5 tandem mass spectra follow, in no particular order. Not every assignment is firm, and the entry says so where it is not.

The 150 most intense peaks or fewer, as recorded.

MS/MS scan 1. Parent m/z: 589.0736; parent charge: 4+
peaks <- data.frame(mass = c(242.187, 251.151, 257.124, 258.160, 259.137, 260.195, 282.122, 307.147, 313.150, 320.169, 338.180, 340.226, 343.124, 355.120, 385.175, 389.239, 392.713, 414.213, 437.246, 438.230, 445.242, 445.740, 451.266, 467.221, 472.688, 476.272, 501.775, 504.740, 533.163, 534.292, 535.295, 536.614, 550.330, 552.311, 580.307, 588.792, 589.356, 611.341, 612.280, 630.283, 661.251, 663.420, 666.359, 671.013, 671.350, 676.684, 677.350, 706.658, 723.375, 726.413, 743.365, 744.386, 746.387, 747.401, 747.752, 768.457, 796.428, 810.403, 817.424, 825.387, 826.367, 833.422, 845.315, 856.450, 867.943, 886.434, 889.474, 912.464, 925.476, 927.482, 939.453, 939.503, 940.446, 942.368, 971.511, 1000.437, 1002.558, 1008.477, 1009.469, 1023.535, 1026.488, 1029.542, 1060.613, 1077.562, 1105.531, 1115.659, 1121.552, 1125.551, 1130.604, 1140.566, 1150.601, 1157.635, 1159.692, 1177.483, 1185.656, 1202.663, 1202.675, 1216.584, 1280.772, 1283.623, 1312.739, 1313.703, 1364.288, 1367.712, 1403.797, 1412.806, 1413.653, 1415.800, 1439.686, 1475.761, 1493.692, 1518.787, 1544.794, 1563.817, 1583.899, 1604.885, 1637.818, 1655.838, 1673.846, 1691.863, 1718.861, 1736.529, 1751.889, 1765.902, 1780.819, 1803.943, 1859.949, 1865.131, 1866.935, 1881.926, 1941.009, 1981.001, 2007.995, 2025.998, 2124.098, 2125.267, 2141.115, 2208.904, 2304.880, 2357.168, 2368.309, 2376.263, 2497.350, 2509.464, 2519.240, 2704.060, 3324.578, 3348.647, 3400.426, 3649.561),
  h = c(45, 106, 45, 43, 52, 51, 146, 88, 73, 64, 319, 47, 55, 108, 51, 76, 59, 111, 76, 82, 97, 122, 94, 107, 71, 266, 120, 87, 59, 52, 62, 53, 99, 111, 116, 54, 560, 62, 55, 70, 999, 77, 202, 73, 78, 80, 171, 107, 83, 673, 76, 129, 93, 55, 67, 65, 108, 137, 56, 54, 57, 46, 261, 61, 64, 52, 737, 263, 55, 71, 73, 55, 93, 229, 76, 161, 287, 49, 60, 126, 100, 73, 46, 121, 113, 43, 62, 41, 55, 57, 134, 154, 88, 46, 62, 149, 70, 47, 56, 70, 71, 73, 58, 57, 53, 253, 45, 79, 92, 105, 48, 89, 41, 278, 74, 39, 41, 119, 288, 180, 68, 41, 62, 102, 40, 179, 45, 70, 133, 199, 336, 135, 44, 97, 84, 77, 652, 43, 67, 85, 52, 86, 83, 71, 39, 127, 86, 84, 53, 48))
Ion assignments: y2 +LK = 260.195 | y3 +E = 389.239 | y4 +S = 476.272 | y6 +HL = 726.413 | y7 +Y = 889.474 | y7++ = 445.242 | y8 +L = 1002.558 | y10 +SL = 1202.675 | y11++ +E = 666.359 | y13 +GS = 1475.761 | y16 +LQS = 1803.943 | y17 +H = 1941.009 | y18+++ +S = 676.684 | y19 +I = 2141.115 | y20+++ +V = 747.401 | b5 = 550.330 | b6 +L = 663.420 | b17++ = 939.503 | y2-H2O = 242.187 | y10-NH3 = 1185.656 | y11-H2O = 1313.703 | y14-H2O = 1544.794 | y15-NH3 = 1673.846 | y19-NH3 = 2124.098 | internal-ISH-H2O = 320.169 | internal-ISH = 338.180 | internal-LYH = 414.213 | internal-VISH = 437.246 | internal-ISHL = 451.266 | internal-HLSE = 467.221
Hits:
  LVISHLQSGSESLLYHLSELK (prob. 0.99)
Modified residues: none
Elemental formula: C106H173N27O33

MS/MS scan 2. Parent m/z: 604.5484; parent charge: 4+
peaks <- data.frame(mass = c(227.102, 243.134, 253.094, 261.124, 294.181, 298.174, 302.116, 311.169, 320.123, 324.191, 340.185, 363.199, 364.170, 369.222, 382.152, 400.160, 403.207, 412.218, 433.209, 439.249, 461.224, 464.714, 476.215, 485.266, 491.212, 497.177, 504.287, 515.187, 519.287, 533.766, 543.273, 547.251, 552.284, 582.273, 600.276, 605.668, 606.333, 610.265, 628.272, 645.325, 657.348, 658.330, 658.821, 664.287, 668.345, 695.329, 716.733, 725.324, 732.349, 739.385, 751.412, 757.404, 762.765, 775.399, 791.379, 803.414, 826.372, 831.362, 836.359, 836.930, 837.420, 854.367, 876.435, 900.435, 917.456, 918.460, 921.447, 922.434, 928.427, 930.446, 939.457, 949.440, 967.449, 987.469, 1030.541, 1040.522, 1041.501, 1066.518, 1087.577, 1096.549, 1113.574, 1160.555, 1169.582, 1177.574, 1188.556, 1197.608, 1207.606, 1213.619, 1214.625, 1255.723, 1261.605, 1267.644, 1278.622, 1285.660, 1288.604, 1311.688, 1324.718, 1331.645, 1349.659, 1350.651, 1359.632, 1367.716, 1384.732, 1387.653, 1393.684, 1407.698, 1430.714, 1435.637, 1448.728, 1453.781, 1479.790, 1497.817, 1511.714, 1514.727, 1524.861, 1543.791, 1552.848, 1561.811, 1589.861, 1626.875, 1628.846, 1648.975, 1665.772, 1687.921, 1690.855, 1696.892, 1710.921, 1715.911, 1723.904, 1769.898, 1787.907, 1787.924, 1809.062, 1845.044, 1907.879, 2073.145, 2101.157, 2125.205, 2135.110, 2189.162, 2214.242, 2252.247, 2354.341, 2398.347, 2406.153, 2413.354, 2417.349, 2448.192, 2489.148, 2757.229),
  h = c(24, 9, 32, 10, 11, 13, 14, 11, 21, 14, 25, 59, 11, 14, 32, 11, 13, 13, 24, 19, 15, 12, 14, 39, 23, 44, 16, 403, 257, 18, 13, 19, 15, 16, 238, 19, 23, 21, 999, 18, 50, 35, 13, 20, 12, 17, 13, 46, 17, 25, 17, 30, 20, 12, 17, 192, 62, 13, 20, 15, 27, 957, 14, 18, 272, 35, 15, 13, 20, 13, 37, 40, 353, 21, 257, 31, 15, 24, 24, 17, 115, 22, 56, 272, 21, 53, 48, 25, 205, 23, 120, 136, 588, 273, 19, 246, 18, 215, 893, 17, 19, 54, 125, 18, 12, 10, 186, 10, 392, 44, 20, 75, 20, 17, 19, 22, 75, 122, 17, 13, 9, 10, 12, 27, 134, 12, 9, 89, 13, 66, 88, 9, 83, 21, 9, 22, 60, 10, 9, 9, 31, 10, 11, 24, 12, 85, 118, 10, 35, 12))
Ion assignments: y3 +STR = 363.199 | y5 +GV = 519.287 | y7 +FH = 803.414 | y8 +N = 917.456 | y9 +L = 1030.541 | y10 +M[Oxidation] = 1177.574 | y11 +T = 1278.622 | y12 +A = 1349.659 | y13 +V = 1448.728 | y14 +L = 1561.811 | y15 +E = 1690.855 | y16 +P = 1787.907 | b2 +HD = 253.094 | b3 +F = 400.160 | b4 +D = 515.187 | b5 +L = 628.272 | b6 +P = 725.324 | b7 +E = 854.367 | b8 +L = 967.449 | b9 +V = 1066.518 | b9++ = 533.766 | y8-NH3 = 900.435 | y10-CH4SO = 1113.574 | y10-NH3 = 1160.555 | y11-CH4SO = 1214.625 | y11-NH3 = 1261.605 | y12-CH4SO = 1285.660 | y12-H2O = 1331.645 | y13-CH4SO = 1384.732 | y13-H2O = 1430.714 | y14-CH4SO = 1497.817 | y14-H2O = 1543.791 | y15-H2O++ = 836.930 | y15-NH3++ = 837.420 | y16-CH4SO = 1723.904 | y16-H2O = 1769.898 | b3-H2O = 382.152 | b4-H2O = 497.177 | b5-H2O = 610.265 | b7-H2O = 836.359 | b8-H2O = 949.440 | a5 = 600.276 | a7 = 826.372 | a8 = 939.457 | internal-PE = 227.102 | internal-EL = 243.134 | internal-M[Oxidation]L = 261.124 | internal-LPE = 340.185 | internal-ATM[Oxidation]L = 433.209 | internal-TM[Oxidation]LN = 476.215 | internal-DFDL = 491.212 | y8 isotope = 918.460 | y12 isotope = 1350.651
Hits:
  HDFDLPELVATM[Oxidation]LNFHGVSTR (prob. 0.99)
Modified residues: oxidation on M12
Elemental formula: C107H163N29O33S

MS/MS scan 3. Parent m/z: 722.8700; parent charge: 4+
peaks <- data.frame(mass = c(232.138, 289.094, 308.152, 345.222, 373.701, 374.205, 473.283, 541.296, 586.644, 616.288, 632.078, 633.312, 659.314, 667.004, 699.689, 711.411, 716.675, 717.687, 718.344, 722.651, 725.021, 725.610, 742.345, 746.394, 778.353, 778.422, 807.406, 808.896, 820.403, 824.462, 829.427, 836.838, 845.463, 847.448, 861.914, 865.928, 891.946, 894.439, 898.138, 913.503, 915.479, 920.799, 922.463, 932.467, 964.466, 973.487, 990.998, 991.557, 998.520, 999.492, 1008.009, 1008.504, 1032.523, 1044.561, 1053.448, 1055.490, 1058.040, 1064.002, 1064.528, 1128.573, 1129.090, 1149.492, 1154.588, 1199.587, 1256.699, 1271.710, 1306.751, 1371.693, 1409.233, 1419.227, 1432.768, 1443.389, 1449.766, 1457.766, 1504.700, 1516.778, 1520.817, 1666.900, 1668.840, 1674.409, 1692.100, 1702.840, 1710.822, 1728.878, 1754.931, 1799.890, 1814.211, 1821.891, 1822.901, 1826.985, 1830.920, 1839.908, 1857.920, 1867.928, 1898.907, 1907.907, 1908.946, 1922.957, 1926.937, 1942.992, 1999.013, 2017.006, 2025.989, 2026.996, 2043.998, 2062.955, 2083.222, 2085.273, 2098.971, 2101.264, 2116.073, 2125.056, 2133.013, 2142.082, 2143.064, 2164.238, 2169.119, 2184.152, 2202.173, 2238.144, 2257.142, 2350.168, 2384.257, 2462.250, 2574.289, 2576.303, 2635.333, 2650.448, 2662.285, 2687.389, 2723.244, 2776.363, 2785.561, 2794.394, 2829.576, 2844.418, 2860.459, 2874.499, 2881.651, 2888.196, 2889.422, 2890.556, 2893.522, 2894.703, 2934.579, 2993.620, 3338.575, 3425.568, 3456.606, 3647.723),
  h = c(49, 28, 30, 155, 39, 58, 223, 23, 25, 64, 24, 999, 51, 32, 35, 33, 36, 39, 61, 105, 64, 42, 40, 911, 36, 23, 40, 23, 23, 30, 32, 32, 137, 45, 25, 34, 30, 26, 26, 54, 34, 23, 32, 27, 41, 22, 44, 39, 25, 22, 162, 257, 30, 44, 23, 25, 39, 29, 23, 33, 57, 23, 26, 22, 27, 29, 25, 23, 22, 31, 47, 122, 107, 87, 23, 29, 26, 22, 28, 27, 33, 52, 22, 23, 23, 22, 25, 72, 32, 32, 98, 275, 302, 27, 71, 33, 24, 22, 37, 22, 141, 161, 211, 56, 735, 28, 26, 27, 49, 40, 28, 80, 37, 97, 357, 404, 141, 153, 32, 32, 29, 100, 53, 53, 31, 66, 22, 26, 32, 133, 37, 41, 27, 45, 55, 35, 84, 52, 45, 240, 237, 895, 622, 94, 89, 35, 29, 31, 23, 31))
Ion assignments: y2 +GR = 232.138 | y3 +I = 345.222 | y4 +Q = 473.283 | y5 +C[Carbamidomethyl] = 633.312 | y6 +L = 746.394 | y6++ = 373.701 | y7 +V = 845.463 | b5 = 541.296 | b9 = 991.557 | b13 = 1449.766 | b17 = 1857.920 | b18 +W = 2043.998 | b19 +V = 2143.064 | b20++ +L = 1128.573 | y5-NH3 = 616.288 | y24-NH3++ = 1371.693 | b16-H2O++ = 891.946 | b17-H2O = 1839.908 | b18-H2O = 2025.989 | b19-H2O = 2125.056 | b20-H2O = 2238.144 | b21-H2O++ = 1199.587 | internal-C[Carbamidomethyl]Q = 289.094 | b18-H2O isotope = 2026.996
Hits:
  EAINILSHLPSHHYSTGWVLC[Carbamidomethyl]QIGR (prob. 0.90)
Modified residues: carbamidomethylation on C21
Elemental formula: C129H198N38O36S

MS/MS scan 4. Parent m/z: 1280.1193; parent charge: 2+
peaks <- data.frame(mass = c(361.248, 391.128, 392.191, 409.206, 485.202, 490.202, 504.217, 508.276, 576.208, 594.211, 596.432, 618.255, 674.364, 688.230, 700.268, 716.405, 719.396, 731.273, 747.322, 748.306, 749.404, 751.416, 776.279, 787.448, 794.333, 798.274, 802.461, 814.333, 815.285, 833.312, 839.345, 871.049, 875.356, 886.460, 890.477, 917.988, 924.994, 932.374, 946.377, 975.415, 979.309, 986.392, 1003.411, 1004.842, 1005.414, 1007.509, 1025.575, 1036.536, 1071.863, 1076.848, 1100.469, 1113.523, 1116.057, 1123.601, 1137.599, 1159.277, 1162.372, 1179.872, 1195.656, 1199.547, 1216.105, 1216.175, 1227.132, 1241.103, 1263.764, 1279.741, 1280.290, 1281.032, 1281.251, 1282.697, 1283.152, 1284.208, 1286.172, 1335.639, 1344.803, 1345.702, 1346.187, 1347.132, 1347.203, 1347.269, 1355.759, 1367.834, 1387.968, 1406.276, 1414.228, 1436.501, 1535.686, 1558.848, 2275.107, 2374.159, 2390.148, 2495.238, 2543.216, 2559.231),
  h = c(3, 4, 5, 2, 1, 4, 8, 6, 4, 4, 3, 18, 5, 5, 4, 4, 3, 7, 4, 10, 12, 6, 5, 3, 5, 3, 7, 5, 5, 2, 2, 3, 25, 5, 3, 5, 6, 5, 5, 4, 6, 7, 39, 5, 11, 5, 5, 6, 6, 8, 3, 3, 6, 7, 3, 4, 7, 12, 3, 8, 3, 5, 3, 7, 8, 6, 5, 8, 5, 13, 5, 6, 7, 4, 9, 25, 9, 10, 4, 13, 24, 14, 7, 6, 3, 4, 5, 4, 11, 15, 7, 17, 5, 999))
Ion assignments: y3 +LTK = 361.248 | y4 +M[Oxidation] = 508.276 | y9 = 1025.575 | y11 +GI = 1195.656 | b5 = 490.202 | b6 +Q = 618.255 | b8 +QE = 875.356 | b9 +G = 932.374 | b10 +A = 1003.411 | b11 +P = 1100.469 | b10-NH3 = 986.392 | a10 = 975.415 | prec = 2559.231
Hits:
  AVDGM[Oxidation]QQEGAPYTGILYAGIM[Oxidation]LTK (prob. 0.60)

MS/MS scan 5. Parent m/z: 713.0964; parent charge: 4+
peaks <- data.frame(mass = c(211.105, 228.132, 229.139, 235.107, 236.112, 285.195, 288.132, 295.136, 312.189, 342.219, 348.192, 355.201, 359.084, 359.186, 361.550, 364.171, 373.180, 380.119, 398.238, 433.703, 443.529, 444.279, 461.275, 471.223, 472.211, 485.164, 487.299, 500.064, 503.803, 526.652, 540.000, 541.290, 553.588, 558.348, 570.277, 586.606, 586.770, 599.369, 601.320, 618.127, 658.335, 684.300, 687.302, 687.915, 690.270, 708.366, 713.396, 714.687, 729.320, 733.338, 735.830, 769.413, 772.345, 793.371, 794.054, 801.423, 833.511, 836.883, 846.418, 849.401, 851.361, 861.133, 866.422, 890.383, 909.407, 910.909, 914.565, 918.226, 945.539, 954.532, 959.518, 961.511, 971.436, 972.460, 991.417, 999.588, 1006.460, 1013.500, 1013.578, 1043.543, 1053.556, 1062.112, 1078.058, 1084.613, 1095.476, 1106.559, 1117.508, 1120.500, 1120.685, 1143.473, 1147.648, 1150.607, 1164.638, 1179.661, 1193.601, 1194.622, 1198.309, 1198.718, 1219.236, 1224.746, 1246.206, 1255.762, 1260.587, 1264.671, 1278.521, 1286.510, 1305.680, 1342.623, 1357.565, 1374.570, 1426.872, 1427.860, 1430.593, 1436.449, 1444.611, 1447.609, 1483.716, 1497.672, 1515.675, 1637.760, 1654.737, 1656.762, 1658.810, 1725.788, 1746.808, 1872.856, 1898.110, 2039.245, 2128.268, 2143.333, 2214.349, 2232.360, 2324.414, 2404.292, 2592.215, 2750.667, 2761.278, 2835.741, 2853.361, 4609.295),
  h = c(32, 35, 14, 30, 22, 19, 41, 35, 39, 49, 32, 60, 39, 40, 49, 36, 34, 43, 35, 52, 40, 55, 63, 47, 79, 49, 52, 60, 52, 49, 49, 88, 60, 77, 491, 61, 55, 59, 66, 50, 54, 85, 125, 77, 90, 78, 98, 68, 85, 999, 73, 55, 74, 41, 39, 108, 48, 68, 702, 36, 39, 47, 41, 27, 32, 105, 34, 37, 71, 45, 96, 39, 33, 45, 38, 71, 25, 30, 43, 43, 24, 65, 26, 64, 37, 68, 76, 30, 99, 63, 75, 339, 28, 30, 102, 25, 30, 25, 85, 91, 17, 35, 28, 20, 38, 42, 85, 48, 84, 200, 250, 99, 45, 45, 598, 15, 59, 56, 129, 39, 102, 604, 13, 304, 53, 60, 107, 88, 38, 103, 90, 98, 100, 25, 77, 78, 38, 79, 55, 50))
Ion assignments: y5 = 570.277 | y6 +Y = 733.338 | y7 +L = 846.418 | y8 +I = 959.518 | y9 +F = 1106.559 | y10 +S = 1193.601 | b5 = 471.223 | b10 = 1095.476 | b13 +FSD = 1444.611 | b14++ +V = 772.345 | b15 +I = 1656.762 | y24-NH3 = 2761.278 | b16-H2O = 1725.788 | b17-H2O = 1872.856 | b23-H2O++ = 1260.587 | a3 = 228.132 | internal-ISF = 348.192 | internal-ISFI = 461.275 | internal-PQDFSD = 690.270
Hits:
  APSNTFHPQDFSDVISFILYGNSHR (prob. 0.90)
Modified residues: none
Elemental formula: C129H185N35O39

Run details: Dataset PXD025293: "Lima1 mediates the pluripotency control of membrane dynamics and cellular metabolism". The origin of the sample is Mus musculus. The sample was digested using trypsin. The spectra were recorded on timsTOF Pro. The peak lists were processed by MaxQuant, which moves fragments of known charge to their 1+ m/z.